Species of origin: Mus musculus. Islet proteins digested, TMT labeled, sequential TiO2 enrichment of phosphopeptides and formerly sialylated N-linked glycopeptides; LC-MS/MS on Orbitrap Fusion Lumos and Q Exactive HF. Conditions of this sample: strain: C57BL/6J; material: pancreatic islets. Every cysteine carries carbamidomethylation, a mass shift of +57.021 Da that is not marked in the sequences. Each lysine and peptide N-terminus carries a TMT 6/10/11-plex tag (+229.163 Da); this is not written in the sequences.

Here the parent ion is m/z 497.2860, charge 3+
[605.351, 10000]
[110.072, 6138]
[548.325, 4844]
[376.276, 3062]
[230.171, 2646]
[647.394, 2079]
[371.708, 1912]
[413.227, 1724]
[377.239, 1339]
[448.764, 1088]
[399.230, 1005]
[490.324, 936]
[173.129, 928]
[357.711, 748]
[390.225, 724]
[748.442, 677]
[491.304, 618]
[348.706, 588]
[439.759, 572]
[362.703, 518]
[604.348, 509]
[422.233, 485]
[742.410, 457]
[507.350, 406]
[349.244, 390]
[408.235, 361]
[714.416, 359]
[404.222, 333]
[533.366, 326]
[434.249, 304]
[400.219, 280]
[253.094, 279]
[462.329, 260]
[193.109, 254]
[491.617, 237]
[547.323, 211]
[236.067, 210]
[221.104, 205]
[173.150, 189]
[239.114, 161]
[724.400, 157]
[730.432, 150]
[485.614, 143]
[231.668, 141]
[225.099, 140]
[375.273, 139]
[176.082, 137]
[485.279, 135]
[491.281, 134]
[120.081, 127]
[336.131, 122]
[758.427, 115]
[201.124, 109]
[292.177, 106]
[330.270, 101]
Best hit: FIN[Deamidated]HTVGN[Deamidated]K
Match confidence: very strong
PTMs: deamidation on N3 and deamidation on N8
Molecular formula: C62[13C]8H110N14[15N]2O19
Theoretical neutral mass: 1488.8342 Da
Matched intensity: 82%
From protein: Two pore calcium channel protein 1 (Tpcn1, Q9EQJ0)
Location: 610-618
Organism: Mus musculus
Peak identities: 376.276 [y1 +K]; 491.304 [y2 +N[Deamidated]]; 548.325 [y3 +G]; 647.394 [y4 +V]; 748.442 [y5 +T]; 377.239 [b1 +F]; 490.324 [b2 +I]; 605.351 [b3 +N[Deamidated]]; 742.410 [b4 +H]; 371.708 [b4^2+]; 422.233 [b5^2+ +T]; 730.432 [y5-18]; 434.249 [y6-18^2+]; 724.400 [b4-18]; 362.703 [b4-18^2+]; 413.227 [b5-18^2+]; 349.244 [a1]; 462.329 [a2]; 714.416 [a4]; 491.281 [precursor-18^3+]; 173.129 [TV-28 internal]; 201.124 [TV internal]; 221.104 [HT-18 internal]; 225.099 [N[Deamidated]H-28 internal]; 239.114 [HT internal]; 253.094 [N[Deamidated]H internal]; 110.072 [imm H]; 120.081 [imm F]; 230.171 [tag ion]; 491.617 [precursor-18^3+ isotope]